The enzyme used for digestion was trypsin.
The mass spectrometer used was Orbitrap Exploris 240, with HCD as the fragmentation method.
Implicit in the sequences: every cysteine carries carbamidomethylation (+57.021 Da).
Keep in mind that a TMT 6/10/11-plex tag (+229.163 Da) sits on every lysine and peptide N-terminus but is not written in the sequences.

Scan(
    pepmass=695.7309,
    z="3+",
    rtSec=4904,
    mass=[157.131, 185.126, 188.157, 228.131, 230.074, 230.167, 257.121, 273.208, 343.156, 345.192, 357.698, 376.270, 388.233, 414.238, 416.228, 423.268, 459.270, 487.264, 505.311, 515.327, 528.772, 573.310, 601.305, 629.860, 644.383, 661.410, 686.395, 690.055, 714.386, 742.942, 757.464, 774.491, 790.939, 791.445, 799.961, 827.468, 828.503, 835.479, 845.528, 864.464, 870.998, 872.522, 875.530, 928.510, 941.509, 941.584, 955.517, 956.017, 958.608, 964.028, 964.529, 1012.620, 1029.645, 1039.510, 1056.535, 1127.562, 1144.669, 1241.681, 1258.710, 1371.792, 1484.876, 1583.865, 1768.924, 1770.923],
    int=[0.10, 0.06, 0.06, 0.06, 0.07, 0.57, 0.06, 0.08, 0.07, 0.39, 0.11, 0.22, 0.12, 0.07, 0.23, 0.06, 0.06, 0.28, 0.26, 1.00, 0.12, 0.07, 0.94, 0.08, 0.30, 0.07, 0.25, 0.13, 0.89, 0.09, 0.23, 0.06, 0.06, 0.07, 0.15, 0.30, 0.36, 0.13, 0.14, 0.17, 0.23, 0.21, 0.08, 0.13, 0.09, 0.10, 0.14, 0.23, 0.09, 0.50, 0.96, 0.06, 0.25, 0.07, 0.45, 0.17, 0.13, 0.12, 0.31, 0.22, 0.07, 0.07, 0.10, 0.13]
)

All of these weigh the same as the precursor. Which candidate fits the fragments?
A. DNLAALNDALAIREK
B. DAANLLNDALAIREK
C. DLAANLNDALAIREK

It's B: DAANLLNDALAIREK.

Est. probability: 99%
Ions assigned:
| m/z | ion |
|---|---|
| 515.327 | y7++ |
| 601.305 | b4 |
| 714.386 | b5 |
| 230.167 | whole tag |
| 1056.535 | b8 |
| 345.192 | b1 |
| 828.503 | y5-NH3 |
| 1258.710 | y9 |
| 644.383 | y3-NH3 |
| 827.468 | b6 |
| 487.264 | b3 |
| 505.311 | y2 |
| 686.395 | y10++ |
| 1029.645 | y7 |
| 870.998 | y14++ |
| 416.228 | b2 |
| 757.464 | y4-NH3 |
| 376.270 | y1 |
| 1371.792 | y10 |
| 1127.562 | b9 |
| 799.961 | y12++ |
| 845.528 | y5 |
| 1144.669 | y8 |
| 690.055 | prec-NH3+++ |
| 835.479 | y13++ |
| 388.233 | a2 |
| 1241.681 | y9-NH3 |
| 941.584 | y6-NH3 |
| 157.131 | int AL-CO |
| 958.608 | y6 |
| 742.942 | y11++ |
| 941.509 | b7 |
| 629.860 | y9++ |
| 1039.510 | b8-NH3 |
| 791.445 | y12-NH3++ |
| 573.310 | a4 |
| 343.156 | int LND |
| 1484.876 | y11 |
| 661.410 | y3 |
| 230.074 | int ND |
| 774.491 | y4 |
| 1012.620 | y7-NH3 |
| 185.126 | int AL |
| 423.268 | y5++ |
| 257.121 | int AAN |
| 459.270 | a3 |
| 228.131 | int NL |
| 790.939 | b13++ |